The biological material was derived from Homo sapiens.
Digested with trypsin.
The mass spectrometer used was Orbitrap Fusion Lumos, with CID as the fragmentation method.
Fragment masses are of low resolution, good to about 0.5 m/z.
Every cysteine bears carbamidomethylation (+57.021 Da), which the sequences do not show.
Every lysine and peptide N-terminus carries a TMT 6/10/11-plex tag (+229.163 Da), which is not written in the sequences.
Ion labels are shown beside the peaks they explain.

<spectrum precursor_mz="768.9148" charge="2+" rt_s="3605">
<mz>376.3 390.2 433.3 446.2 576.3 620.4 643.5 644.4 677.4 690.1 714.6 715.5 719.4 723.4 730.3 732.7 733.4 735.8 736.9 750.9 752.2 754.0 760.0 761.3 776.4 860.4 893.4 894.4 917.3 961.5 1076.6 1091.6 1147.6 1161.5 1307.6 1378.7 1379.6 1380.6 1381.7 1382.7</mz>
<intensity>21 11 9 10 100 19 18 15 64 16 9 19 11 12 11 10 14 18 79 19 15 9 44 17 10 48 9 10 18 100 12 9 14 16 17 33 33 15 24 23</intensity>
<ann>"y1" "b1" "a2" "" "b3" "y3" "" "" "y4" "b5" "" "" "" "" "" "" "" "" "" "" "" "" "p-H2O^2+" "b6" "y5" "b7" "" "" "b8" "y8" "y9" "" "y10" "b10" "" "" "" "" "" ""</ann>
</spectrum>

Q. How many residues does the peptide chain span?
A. Residue count: 11.

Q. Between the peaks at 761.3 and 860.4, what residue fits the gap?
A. The spacing comes out at 99.1. That corresponds to valine (V), residue mass 99.1.

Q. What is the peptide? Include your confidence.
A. CADGGAVGPFK - 99%